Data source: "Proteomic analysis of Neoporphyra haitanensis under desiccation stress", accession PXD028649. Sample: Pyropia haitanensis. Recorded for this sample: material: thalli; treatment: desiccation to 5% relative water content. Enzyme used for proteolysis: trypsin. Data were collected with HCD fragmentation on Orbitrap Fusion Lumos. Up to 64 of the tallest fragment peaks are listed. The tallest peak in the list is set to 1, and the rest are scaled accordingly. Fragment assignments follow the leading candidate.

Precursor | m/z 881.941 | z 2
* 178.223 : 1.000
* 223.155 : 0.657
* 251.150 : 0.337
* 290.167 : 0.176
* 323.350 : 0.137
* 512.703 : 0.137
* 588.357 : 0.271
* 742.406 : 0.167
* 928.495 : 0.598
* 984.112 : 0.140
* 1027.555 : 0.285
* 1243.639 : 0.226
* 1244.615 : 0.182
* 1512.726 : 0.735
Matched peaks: {"588.36": "y6+", "928.50": "y10+", "1027.56": "y11+", "1243.64": "y13+", "1512.73": "y16+", "251.15": "b2+", "290.17": "b3-H2O+", "223.16": "a2+"}
First choice: HIGPDTDVPAGDIGVSGR
Confidence: very likely
Chemical formula: C74H119N23O27
Calculated mass: 1761.8646 Da
Matched intensity: 65%
Cleavages seen: 5 of 17
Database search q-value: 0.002
Neutral mass: 1761.867 Da